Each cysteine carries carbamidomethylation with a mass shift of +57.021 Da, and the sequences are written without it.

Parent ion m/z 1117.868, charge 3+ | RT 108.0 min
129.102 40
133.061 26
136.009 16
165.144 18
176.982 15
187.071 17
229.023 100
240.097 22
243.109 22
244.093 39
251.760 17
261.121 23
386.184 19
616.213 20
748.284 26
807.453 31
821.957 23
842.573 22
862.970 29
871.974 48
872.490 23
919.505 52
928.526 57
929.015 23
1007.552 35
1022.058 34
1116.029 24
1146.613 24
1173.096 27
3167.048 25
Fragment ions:
  133.061 y1 +N
  261.121 y2 +Q
  748.284 y7
  871.974 b15++
  928.526 b16++ +L
  1173.096 b20++
  243.109 y2-H2O
  244.093 y2-NH3
  862.970 b15-H2O++
  919.505 b16-H2O++
Possible peptides:
* KDSTLIMQLLRDNLTLWTSDMQGDGEEQN (60%)
Measured neutral mass: 3350.582 Da

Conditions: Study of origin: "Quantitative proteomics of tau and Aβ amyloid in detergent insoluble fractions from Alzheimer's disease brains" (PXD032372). The biological source of the sample is Homo sapiens. Recorded for this sample: material: frontal cortex; clinical group: Alzheimer's disease. Proteolysis was carried out with Lys-N. Instrument and fragmentation method: Orbitrap Eclipse, HCD.